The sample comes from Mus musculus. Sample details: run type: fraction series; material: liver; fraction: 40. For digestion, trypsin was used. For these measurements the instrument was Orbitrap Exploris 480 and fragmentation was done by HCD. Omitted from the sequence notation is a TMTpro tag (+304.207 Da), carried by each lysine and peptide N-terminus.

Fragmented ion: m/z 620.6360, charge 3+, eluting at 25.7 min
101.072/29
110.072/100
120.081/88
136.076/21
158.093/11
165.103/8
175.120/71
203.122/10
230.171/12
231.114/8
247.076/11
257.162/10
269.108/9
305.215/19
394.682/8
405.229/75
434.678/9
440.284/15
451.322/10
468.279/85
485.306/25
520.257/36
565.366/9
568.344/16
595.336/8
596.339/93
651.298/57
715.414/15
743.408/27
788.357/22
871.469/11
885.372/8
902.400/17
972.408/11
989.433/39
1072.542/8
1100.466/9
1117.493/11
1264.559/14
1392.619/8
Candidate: YQFQSNHMDMVR
Estimated confidence: 0.99
PTMs: only the fixed ones; Elemental formula: C74[13C]7H123N21[15N]2O23S2; Intensity explained: 91%; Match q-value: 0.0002; Measured neutral mass: 1858.886 Da
Assignments:
101.07: Imm-Q
110.07: Imm-H
120.08: Imm-F
136.08: Imm-Y
158.09: y1-NH3
175.12: y1
247.08: int(MD)
257.16: y2-NH3
269.11: int(HM)
305.22: intact tag
394.68: y6^2
405.23: y3
440.28: a1
468.28: b1
520.26: y4
568.34: a2
596.34: b2
651.30: y5
715.41: a3
743.41: b3
788.36: y6
871.47: b4
885.37: y7-NH3
902.40: y7
972.41: y8-NH3
989.43: y8
1072.54: b6
1100.47: y9-NH3
1117.49: y9
1264.56: y10
1392.62: y11